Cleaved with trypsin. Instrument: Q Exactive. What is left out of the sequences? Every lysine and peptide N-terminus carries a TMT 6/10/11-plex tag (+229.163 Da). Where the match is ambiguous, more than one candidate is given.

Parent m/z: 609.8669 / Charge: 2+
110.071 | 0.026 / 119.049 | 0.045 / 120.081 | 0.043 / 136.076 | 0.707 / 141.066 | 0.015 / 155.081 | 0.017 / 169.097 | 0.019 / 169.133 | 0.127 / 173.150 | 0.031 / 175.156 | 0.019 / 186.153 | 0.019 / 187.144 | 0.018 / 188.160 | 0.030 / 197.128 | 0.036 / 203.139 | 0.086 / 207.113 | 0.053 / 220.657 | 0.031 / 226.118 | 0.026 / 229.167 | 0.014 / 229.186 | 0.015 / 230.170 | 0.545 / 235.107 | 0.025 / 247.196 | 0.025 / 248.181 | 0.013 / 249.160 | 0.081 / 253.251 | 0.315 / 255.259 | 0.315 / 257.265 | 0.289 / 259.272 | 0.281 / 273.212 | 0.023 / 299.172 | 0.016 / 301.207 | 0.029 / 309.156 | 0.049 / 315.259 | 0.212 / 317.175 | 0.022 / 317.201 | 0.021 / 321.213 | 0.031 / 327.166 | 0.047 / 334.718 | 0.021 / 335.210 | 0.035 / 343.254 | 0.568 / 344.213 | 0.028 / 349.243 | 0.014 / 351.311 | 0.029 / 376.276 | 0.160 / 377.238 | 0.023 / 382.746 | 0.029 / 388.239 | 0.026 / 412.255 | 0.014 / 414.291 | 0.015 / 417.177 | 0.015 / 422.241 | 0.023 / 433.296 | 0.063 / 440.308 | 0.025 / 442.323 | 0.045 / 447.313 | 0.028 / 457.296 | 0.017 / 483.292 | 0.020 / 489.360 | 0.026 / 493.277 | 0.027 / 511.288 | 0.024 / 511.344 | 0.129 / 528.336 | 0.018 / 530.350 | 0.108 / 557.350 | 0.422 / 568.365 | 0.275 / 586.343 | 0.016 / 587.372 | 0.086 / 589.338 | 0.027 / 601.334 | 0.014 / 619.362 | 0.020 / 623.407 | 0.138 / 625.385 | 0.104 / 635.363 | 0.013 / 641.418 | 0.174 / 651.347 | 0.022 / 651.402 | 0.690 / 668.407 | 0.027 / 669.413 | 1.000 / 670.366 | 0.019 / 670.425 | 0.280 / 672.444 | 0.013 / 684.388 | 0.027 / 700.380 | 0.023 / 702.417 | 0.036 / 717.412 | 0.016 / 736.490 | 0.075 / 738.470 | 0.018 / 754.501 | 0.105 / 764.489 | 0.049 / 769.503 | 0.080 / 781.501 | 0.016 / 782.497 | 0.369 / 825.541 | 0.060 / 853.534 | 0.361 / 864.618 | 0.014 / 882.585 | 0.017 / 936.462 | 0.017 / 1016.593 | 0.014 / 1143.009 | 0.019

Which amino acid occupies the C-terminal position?
Alanine [A].

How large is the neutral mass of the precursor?
1217.719 Da, the result of (m/z minus 1.00728) times 2.

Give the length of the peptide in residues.
It contains 10 residues.

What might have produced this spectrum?
LPAGTIAYLA 99%

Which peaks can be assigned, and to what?
669.41 [b5], 136.08 [Y immonium], 651.40 [b5-H2O], 343.25 [b1], 230.17 [cleaved tag], 782.50 [b6], 853.53 [b7], 568.37 [b4], 315.26 [a1], 641.42 [a5], 511.34 [b3], 754.50 [a6], 203.14 [y2], 825.54 [a7], 207.11 [internal-AY-CO], 764.49 [b6-H2O], 327.17 [internal-PAGT], 226.12 [internal-PAG], 235.11 [internal-AY], 440.31 [b2], 511.29 [internal-PAGTIA], 169.10 [internal-PA], 1016.59 [b8]

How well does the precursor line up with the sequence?
A theoretical m/z of 609.8684 puts the error at -2.5 ppm.

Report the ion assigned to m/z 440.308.
What appears at m/z 440.308 is b2, namely the first 2 residues (LP), charge 1+.

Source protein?
Cupin type-1 domain-containing protein (KIW84_033460, A0A9D5B356, Pisum sativum), residues 123 to 132 (shared; other genes: 8).